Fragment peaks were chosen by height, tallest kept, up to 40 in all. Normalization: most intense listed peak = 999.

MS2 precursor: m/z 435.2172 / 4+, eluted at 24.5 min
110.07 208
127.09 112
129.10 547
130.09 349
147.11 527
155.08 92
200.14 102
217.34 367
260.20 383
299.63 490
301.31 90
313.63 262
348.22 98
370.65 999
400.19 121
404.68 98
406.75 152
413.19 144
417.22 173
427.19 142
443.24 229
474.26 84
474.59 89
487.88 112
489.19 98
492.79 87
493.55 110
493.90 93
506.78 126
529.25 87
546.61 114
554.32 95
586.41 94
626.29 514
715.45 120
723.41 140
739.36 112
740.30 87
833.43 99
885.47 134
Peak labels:
mz,ion
147.11,y1 +K
260.20,y2 +L
885.47,y8
443.24,y8(2+)
489.19,b4
313.63,b5(2+) +H
740.30,b6 +N
370.65,b6(2+)
427.19,b7(2+) +L
493.55,b13(3+)
129.10,y1-H2O
130.09,y1-NH3
400.19,int(GRAD)
626.29,int(PEGRAD)
110.07,Imm-H
Top hit: DRNCHNLPEGRADLK - 0.90
Modified residues: none
Precursor mass error: +1.2 ppm
Matched intensity: 58%
Cleavages seen: 6 of 14
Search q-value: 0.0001
Neutral mass: 1736.840 Da

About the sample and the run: Sample species: Mus musculus. Sample conditions: strain: C57BL/10J; extract: SDS lysate, MED FASP LysC and trypsin digest. Digestion: trypsin. Acquisition details: instrument Q Exactive HF, fragmentation HCD.